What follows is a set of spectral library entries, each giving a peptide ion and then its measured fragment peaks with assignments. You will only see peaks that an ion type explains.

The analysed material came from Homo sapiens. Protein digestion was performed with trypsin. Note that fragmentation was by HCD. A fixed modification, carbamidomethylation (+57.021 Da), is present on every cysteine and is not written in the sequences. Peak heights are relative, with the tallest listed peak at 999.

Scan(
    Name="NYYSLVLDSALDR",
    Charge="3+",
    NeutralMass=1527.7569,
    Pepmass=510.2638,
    mz=np.array([131.082, 136.077, 158.093, 159.077, 173.130, 175.073, 175.120, 183.114, 185.057, 185.166, 201.125, 203.067, 213.161, 223.109, 229.120, 233.094, 250.120, 251.104, 256.095, 273.121, 274.105, 278.115, 290.148, 300.193, 328.190, 346.178, 364.188, 386.208, 403.232, 424.155, 441.180, 463.257, 474.270, 528.212, 543.293, 561.303, 613.299, 623.286, 641.296, 658.320, 676.330, 712.367, 722.360, 723.341, 740.366, 771.405, 789.414, 870.466, 888.488]),
    intensity=np.array([39, 301, 43, 41, 55, 50, 469, 42, 31, 83, 155, 33, 62, 29, 187, 93, 430, 33, 67, 83, 31, 261, 130, 36, 30, 149, 38, 74, 487, 28, 208, 29, 312, 88, 57, 815, 34, 244, 86, 240, 999, 36, 56, 68, 94, 163, 437, 37, 60]),
    ann=["int. SA-CO", "Y immonium", "y1-NH3", "int. SA", "int. SL-CO", "int. DS-CO", "y1", "int. SL-H2O", "int. DS-H2O", "int. LV-CO", "int. SL", "int. DS", "int. LV", "int. YS-CO", "int. LD", "int. YS-H2O", "a2", "int. YS", "int. DSA-H2O", "y2-NH3", "int. DSA", "b2", "y2", "int. SLV", "int. VLD", "int. YSL-H2O", "int. YSL", "y3-NH3", "y3", "b3-NH3", "b3", "int. YSLV", "y4", "b4", "y5-H2O", "y5", "a5", "b5-H2O", "b5", "y6-H2O", "y6", "a6", "b6-H2O", "b6-NH3", "b6", "y7-H2O", "y7", "y8-H2O", "y8"]
)
Probability correct: 0.99

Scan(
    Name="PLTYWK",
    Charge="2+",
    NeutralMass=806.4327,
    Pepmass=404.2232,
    mz=np.array([129.102, 130.086, 136.075, 147.113, 159.091, 183.149, 211.144, 215.138, 237.123, 265.118, 294.181, 312.191, 315.181, 316.162, 322.154, 333.192, 350.149, 360.191, 378.201, 395.218, 447.261, 451.197, 457.244, 475.254, 496.253, 597.302, 692.375, 710.386]),
    intensity=np.array([229, 192, 117, 249, 523, 999, 279, 36, 127, 103, 95, 159, 67, 97, 87, 761, 82, 179, 58, 94, 55, 47, 74, 67, 244, 831, 141, 604]),
    ann=["y1-H2O", "y1-NH3", "Y immonium", "y1", "W immonium", "a2", "b2", "int. LT", "int. TY-CO", "int. TY", "b3-H2O", "b3", "y2-H2O", "y2-NH3", "int. YW-CO", "y2", "int. YW", "int. LTY-H2O", "int. LTY", "p-H2O^2+", "a4", "int. TYW", "b4-H2O", "b4", "y3", "y4", "y5-H2O", "y5"]
)
Probability correct: 0.98

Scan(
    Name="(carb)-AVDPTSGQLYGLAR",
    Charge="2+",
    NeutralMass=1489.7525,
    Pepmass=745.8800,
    mz=np.array([136.076, 143.118, 171.113, 175.119, 186.123, 213.086, 214.118, 246.156, 286.140, 314.132, 329.146, 408.185, 416.260, 426.198, 579.323, 581.812, 692.409, 877.476, 964.520, 1065.565, 1145.606, 1162.620]),
    intensity=np.array([276, 56, 113, 163, 83, 110, 292, 78, 382, 98, 73, 162, 88, 397, 427, 944, 159, 414, 610, 443, 114, 999]),
    ann=["Y immonium", "int. GL-CO", "int. GL", "y1", "a2", "int. DP", "b2", "y2", "int. PTS", "int. DPT", "b3", "b4-H2O", "y4", "b4", "y5", "y11^2+", "y6", "y8", "y9", "y10", "y11-NH3", "y11"]
)
Probability correct: 0.99

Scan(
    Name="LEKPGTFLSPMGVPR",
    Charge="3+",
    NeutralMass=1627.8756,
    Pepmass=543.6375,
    mz=np.array([120.082, 129.103, 155.083, 157.099, 175.121, 185.093, 201.107, 201.125, 215.141, 229.102, 233.167, 238.121, 243.136, 255.147, 256.130, 261.162, 272.174, 286.122, 328.683, 371.241, 372.200, 378.212, 385.192, 387.216, 403.201, 428.265, 516.286, 559.306, 603.319, 608.346, 620.836, 629.843, 639.336, 656.360, 684.883, 693.887, 725.384, 743.393, 755.412, 758.411, 773.425, 856.482, 868.497, 886.508, 955.534, 973.546, 1258.666]),
    intensity=np.array([121, 172, 16, 42, 32, 35, 134, 19, 104, 60, 28, 46, 77, 143, 52, 16, 117, 37, 517, 31, 63, 18, 78, 27, 86, 593, 77, 502, 66, 19, 37, 17, 26, 999, 18, 36, 23, 372, 44, 16, 176, 56, 17, 52, 42, 49, 16]),
    ann=["F immonium", "int. GV-CO", "int. PG", "int. GV", "y1", "int. SP", "int. PM-CO", "int. LS", "a2", "int. PM", "int. FL-CO", "int. PGT-H2O", "b2", "y2-NH3", "int. PGT", "int. FL", "y2", "int. PMG", "y6^2+", "y3", "y7^2+", "b7-H2O^2+", "int. PMGV", "b7^2+", "int. PGTF", "y4", "int. PGTFL", "y5", "int. PGTFLS", "b6-H2O", "y12-H2O^2+", "y12^2+", "y6-NH3", "y6", "y13-H2O^2+", "y13^2+", "y7-H2O", "y7", "b7-H2O", "y14^2+", "b7", "y8", "b8-H2O", "b8", "b9-H2O", "b9", "b12"]
)
Probability correct: 0.99